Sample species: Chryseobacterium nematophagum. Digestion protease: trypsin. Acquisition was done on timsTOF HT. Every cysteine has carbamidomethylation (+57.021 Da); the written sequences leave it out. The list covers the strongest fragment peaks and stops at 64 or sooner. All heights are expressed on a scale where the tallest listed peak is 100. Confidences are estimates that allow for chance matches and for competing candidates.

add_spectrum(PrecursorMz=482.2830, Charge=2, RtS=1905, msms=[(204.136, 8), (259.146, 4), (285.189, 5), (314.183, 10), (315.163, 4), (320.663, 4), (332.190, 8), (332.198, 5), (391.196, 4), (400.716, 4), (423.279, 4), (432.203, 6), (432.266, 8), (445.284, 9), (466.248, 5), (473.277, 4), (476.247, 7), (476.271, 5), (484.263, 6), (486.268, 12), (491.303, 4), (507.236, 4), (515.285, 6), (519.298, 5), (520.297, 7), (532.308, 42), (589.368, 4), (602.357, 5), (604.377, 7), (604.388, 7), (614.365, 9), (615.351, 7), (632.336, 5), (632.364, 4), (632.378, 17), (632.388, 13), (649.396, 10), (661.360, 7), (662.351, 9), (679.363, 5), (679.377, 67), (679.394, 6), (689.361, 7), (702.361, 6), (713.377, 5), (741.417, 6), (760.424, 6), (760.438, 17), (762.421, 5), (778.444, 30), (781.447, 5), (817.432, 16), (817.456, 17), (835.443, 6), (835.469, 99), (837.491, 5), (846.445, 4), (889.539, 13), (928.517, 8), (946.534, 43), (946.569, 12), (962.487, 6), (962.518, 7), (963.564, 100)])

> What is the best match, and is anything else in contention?
KGVFSLQGK (99%)

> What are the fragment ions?
y2+ 204.136 | b3+ 285.189 | y3-H2O+ 314.183 | y3-NH3+ 315.163 | y3+ 332.190 | int. GVFS 391.196 | b8-NH3++ 400.716 | b4+ 432.266 | y4+ 445.284 | p-H2O++ 473.277 | y5-NH3+ 515.285 | b5+ 519.298 | y5+ 532.308 | b6-H2O+ 614.365 | b6-NH3+ 615.351 | b6+ 632.378 | y6-H2O+ 661.360 | y6-NH3+ 662.351 | y6+ 679.377 | b7+ 760.438 | y7+ 778.444 | b8+ 817.456 | y8+ 835.469 | p+ 963.564

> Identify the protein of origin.
Aerolysin family beta-barrel pore-forming toxin (D1632_08630, A0A3M7LCF7), residues 104 to 112.

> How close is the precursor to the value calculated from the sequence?
Calc. m/z 482.2847, error -3.6 ppm.